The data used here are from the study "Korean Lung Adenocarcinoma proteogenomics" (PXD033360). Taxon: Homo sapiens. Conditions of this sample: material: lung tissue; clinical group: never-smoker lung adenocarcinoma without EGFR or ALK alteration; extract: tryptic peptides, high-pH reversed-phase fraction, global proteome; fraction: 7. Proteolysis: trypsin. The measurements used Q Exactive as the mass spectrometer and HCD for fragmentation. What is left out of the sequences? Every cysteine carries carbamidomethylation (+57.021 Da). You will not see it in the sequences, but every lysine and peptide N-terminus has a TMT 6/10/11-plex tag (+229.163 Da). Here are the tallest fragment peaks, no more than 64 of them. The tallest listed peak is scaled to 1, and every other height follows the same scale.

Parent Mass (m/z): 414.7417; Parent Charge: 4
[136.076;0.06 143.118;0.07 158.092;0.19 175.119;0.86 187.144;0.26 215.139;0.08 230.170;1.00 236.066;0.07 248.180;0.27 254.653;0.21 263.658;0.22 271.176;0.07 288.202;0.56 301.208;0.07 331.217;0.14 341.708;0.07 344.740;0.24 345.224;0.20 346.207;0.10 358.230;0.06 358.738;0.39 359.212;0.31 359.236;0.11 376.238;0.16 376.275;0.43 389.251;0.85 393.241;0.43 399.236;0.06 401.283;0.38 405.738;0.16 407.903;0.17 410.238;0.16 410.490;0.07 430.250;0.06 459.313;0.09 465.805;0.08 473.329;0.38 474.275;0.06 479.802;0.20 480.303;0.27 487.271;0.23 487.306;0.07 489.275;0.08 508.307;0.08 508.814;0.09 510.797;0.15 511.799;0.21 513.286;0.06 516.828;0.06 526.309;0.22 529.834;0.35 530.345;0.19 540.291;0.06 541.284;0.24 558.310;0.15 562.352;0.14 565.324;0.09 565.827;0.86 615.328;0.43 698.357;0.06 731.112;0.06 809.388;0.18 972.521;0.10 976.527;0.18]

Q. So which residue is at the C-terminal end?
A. The residue is arginine (R).

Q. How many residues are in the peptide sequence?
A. 10 residues.

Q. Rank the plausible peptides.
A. EKLEGDHTIR (confidence 99%)

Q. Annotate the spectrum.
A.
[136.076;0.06 [none] 143.118;0.07 [none] 158.092;0.19 [y1-NH3] 175.119;0.86 [y1] 187.144;0.26 [internal TI-CO] 215.139;0.08 [internal TI] 230.170;1.00 [cleaved tag] 236.066;0.07 [none] 248.180;0.27 [none] 254.653;0.21 [y4-H2O 2+] 263.658;0.22 [y4 2+] 271.176;0.07 [y2-NH3] 288.202;0.56 [y2] 301.208;0.07 [none] 331.217;0.14 [a1] 341.708;0.07 [none] 344.740;0.24 [none] 345.224;0.20 [none] 346.207;0.10 [none] 358.230;0.06 [none] 358.738;0.39 [b2 2+] 359.212;0.31 [b1] 359.236;0.11 [none] 376.238;0.16 [none] 376.275;0.43 [none] 389.251;0.85 [y3] 393.241;0.43 [none] 399.236;0.06 [none] 401.283;0.38 [none] 405.738;0.16 [none] 407.903;0.17 [none] 410.238;0.16 [prec-H2O 4+] 410.490;0.07 [prec-NH3 4+] 430.250;0.06 [none] 459.313;0.09 [none] 465.805;0.08 [none] 473.329;0.38 [none] 474.275;0.06 [none] 479.802;0.20 [b4 2+] 480.303;0.27 [none] 487.271;0.23 [none] 487.306;0.07 [none] 489.275;0.08 [none] 508.307;0.08 [b5 2+] 508.814;0.09 [b5 2+ isotope] 510.797;0.15 [none] 511.799;0.21 [none] 513.286;0.06 [none] 516.828;0.06 [none] 526.309;0.22 [y4] 529.834;0.35 [none] 530.345;0.19 [none] 540.291;0.06 [none] 541.284;0.24 [none] 558.310;0.15 [none] 562.352;0.14 [none] 565.324;0.09 [none] 565.827;0.86 [b6 2+] 615.328;0.43 [none] 698.357;0.06 [y6] 731.112;0.06 [none] 809.388;0.18 [y7-H2O] 972.521;0.10 [none] 976.527;0.18 [none]]

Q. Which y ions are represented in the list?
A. y1, y2, y3, y4 and y6.